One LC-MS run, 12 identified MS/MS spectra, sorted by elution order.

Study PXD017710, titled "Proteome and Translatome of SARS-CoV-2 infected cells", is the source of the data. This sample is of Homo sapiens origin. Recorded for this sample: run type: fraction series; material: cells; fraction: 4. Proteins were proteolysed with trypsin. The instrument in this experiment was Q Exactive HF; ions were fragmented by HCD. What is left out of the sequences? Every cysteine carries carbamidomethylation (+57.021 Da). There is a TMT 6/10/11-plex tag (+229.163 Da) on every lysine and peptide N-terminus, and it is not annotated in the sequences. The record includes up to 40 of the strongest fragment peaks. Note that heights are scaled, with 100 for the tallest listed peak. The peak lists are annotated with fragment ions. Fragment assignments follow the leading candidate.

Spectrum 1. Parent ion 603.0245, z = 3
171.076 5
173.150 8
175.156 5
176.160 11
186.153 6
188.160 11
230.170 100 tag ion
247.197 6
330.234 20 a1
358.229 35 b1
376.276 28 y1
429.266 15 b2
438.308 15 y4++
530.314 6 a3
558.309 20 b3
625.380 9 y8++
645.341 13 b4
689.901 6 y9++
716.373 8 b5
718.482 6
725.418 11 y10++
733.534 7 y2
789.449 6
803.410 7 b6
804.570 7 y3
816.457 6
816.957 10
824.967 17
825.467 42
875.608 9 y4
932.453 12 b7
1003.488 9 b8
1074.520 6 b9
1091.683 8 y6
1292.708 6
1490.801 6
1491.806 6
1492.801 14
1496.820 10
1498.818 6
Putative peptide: QAESASEAAKK (0.99)
Chemical formula: C69[13C]12H138N17[15N]3O25
Mass error: +3.4 ppm
Bonds covered: 10 of 10
Species: Homo sapiens
Residues whose order the peaks leave open: none

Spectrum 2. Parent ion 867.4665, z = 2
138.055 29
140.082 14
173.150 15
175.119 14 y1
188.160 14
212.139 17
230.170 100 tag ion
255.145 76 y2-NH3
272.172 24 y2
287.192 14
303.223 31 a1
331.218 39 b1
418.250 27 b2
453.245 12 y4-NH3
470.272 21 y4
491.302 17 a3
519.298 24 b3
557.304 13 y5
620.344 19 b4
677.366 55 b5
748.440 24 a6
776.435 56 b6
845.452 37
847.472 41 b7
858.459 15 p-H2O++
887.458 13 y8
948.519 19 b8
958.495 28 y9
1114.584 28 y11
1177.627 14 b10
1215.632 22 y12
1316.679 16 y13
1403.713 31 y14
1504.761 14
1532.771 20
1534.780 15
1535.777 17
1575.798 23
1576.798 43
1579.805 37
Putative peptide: TSTTGVATTQSPTPR (0.99)
Chemical formula: C69[13C]4H125N20[15N]O27
Mass error: +1.5 ppm
Bonds covered: 12 of 14
Species: Homo sapiens
Residues whose order the peaks leave open: T9-Q10, P12-T13

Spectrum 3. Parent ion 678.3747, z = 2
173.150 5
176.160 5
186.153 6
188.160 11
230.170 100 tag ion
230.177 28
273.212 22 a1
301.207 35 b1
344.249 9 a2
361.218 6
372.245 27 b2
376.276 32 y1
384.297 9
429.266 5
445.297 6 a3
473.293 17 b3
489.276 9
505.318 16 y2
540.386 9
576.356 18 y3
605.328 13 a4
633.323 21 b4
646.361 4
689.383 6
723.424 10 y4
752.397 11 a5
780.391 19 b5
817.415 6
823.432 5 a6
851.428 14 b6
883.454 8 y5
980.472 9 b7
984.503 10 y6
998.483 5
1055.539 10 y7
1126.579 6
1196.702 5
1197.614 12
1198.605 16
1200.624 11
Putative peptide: AATCFAEK (0.99)
Chemical formula: C54[13C]8H100N12[15N]2O17S
Mass error: +2.0 ppm
Bonds covered: 7 of 7
Species: Homo sapiens
Residues whose order the peaks leave open: none

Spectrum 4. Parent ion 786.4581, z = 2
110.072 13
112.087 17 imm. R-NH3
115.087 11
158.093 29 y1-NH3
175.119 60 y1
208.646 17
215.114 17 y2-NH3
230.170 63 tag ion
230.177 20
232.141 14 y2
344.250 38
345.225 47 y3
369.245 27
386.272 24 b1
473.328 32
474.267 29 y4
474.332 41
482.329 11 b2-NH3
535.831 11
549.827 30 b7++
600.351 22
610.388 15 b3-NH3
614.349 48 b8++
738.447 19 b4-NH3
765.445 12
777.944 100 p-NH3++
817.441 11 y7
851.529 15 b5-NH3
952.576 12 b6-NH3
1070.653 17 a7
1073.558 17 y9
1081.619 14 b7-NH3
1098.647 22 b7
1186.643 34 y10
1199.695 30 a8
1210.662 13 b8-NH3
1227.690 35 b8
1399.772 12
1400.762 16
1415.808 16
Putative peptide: RIQQLTEEIGR (0.99)
Chemical formula: C64[13C]4H119N20[15N]O21
Mass error: +1.4 ppm
Bonds covered: 7 of 10
Species: Homo sapiens
Residues whose order the peaks leave open: L5-E7

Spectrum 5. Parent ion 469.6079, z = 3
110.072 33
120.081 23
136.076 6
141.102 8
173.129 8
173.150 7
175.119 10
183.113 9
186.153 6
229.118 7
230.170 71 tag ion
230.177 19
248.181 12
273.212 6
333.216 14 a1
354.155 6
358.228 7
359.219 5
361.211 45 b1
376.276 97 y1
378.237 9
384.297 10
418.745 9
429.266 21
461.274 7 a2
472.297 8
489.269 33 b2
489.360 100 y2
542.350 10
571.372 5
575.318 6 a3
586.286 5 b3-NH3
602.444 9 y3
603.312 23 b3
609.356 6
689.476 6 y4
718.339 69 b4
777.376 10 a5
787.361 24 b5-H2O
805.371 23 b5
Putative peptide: MQNDSILK (0.99)
Chemical formula: C55[13C]8H109N13[15N]2O18S
Mass error: +1.0 ppm
Bonds covered: 7 of 7
Species: Homo sapiens
Residues whose order the peaks leave open: none

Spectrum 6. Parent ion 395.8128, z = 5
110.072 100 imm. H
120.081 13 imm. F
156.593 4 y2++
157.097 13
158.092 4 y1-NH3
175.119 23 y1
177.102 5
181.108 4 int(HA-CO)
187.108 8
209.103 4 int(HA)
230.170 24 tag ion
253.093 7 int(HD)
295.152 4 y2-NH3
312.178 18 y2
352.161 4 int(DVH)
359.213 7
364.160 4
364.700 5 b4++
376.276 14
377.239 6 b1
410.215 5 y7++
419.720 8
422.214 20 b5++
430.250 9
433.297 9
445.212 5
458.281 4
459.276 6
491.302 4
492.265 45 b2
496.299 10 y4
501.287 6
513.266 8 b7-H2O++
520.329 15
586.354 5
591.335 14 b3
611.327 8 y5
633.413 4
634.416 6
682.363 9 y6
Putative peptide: FDVHDVTLHADAIHR (0.99)
Chemical formula: C85[13C]4H136N25[15N]O25
Mass error: +0.1 ppm
Bonds covered: 11 of 14
Species: Homo sapiens
Residues whose order the peaks leave open: V6-L8, A12-I13

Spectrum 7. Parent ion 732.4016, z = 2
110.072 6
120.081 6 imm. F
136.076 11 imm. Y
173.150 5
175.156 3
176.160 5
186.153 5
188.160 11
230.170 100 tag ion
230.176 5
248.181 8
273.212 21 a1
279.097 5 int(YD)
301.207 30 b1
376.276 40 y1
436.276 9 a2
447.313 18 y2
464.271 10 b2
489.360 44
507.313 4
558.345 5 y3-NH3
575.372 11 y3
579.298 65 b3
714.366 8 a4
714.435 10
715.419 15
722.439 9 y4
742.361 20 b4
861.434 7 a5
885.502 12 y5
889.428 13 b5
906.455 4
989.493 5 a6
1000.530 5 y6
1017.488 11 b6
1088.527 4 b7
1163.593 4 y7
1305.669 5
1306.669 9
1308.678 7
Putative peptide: AYDYFQAK (0.99)
Chemical formula: C64[13C]8H104N12[15N]2O18
Mass error: +1.7 ppm
Bonds covered: 7 of 7
Residues whose order the peaks leave open: none

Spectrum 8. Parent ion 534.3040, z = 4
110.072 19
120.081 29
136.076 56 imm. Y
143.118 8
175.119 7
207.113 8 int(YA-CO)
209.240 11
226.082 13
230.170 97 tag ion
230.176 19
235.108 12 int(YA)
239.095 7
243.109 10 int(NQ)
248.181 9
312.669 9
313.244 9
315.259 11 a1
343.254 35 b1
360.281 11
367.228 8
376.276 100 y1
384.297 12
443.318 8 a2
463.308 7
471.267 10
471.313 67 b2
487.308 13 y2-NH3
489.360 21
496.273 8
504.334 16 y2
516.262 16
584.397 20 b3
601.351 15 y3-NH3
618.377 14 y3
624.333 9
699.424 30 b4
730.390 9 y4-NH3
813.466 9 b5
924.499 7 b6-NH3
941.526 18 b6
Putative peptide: LQLDNQYAVLENQK (0.99)
Chemical formula: C89[13C]8H158N22[15N]2O29
Mass error: +1.6 ppm
Bonds covered: 9 of 13
Species: Homo sapiens
Residues whose order the peaks leave open: Y7-E11

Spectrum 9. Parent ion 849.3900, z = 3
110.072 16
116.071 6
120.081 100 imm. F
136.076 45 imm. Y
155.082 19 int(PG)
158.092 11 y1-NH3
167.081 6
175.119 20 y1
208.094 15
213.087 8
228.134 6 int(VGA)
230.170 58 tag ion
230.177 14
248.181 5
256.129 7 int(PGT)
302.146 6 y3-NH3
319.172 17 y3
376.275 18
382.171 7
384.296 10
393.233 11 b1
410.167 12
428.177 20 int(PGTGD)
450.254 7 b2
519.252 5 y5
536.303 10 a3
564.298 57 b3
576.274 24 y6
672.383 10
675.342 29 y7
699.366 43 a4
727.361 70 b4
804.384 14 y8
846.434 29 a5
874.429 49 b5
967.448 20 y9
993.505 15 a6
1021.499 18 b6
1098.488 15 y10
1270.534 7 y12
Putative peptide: YGNYFFPGTGDMYEVGAESGR (0.99)
Chemical formula: C112[13C]4H161N26[15N]O36S
Mass error: +2.3 ppm
Bonds covered: 15 of 20
Species: Homo sapiens
Residues whose order the peaks leave open: P7-T9, G10-D11, A17-E18, S19-G20

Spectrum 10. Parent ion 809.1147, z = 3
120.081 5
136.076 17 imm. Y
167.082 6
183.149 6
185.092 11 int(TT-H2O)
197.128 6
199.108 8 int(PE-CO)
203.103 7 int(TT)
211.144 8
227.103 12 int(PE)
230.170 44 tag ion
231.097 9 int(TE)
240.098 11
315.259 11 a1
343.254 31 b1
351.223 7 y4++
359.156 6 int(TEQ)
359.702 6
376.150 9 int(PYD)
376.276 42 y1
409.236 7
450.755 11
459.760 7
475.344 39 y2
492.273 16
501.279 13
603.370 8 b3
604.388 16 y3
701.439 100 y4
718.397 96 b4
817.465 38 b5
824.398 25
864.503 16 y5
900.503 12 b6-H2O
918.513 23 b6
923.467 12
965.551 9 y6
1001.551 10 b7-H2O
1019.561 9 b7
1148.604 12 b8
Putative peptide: LPYDVTTEQALTYPEVK (0.99)
Chemical formula: C106[13C]8H179N21[15N]2O34
Mass error: +1.2 ppm
Bonds covered: 13 of 16
Species: Homo sapiens
Residues whose order the peaks leave open: P2-Y3, Q9-L11

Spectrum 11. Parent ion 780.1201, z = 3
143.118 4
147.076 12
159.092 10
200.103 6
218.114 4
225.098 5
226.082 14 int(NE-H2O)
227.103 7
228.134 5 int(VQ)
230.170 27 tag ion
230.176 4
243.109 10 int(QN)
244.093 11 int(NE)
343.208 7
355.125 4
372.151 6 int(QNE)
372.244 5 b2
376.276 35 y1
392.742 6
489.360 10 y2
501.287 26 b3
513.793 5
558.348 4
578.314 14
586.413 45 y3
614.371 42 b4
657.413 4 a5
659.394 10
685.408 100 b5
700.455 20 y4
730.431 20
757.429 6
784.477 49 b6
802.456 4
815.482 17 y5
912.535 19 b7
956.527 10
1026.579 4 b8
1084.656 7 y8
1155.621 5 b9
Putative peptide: AAELAVQNEVGLVDNPLK (0.99)
Chemical formula: C98[13C]8H178N24[15N]2O32
Mass error: +3.2 ppm
Bonds covered: 14 of 17
Species: Homo sapiens
Residues whose order the peaks leave open: A1-A2, G11-V13

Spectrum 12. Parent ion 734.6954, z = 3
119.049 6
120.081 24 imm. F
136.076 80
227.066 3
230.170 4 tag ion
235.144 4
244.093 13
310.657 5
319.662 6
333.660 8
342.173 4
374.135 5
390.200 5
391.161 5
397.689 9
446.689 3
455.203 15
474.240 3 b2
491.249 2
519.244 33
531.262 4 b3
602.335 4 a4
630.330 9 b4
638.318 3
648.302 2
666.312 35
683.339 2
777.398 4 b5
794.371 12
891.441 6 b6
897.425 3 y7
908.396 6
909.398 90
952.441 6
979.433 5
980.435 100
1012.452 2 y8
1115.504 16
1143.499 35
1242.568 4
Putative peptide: EDGVFNISVDNTCSLFR (0.90)
Chemical formula: C92[13C]4H149N24[15N]O32S
Mass error: +0.8 ppm
Bonds covered: 7 of 16
Species: Homo sapiens
Residues whose order the peaks leave open: E1-D2, I7-V9, N11-R17